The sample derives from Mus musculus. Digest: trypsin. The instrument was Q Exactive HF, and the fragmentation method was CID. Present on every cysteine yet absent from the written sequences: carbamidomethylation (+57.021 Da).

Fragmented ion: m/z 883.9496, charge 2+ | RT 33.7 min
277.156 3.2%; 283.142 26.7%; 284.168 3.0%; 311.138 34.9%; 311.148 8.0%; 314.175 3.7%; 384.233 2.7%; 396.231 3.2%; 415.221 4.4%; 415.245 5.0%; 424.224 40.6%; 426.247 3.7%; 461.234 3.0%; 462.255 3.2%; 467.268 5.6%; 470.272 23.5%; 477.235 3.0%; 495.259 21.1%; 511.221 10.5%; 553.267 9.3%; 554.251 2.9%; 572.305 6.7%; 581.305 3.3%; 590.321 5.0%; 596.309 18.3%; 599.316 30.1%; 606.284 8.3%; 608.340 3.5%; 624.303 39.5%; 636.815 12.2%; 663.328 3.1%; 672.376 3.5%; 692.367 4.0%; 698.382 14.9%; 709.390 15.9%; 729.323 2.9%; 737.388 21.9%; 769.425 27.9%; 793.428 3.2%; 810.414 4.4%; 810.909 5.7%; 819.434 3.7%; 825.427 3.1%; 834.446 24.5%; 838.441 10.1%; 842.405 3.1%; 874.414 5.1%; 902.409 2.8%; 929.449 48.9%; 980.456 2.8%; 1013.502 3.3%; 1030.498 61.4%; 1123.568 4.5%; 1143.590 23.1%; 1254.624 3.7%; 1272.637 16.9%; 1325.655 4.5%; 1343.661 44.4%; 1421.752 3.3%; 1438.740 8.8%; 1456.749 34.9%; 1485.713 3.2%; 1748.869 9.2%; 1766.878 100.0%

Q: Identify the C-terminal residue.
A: K, lysine.

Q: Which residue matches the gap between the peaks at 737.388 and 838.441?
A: Difference 101.053, in line with threonine (T) (residue mass 101.048).

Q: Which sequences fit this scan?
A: FYIAELTCAVESVHK, probability 0.99

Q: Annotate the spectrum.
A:
mz,ion
1766.88,parent
1030.50,y(9)
929.45,y(8)
1343.66,y(12)
424.22,b(3)
624.30,b(5)
311.14,b(2)
1456.75,y(13)
599.32,y(5)
769.43,y(7)
283.14,a(2)
470.27,y(4)
1143.59,y(10)
737.39,b(6)
495.26,b(4)
596.31,a(5)
1272.64,y(11)
709.39,a(6)
698.38,y(6)
636.82,y(11)^2+
838.44,b(7)
1438.74,y(13)-H2O
606.28,b(5)-H2O
810.91,y(14)^2+ isotope
467.27,a(4)
1325.66,y(12)-H2O
415.22,internal-AELT
810.41,y(14)^2+
1254.62,y(11)-H2O
581.31,y(5)-H2O
396.23,a(3)
277.16,internal-YI
663.33,y(12)-H2O^2+
477.24,internal-YIAE
284.17,y(2)
980.46,b(8)-H2O

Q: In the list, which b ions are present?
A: b2, b3, b4, b5, b6 and b7.

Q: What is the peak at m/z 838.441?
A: It is b(7) at m/z 838.441: the first 7 residues (FYIAELT), charge 1+.

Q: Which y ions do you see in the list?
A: y2, y4, y5, y6, y7, y8, y9, y10, y11, y12, y13 and y14.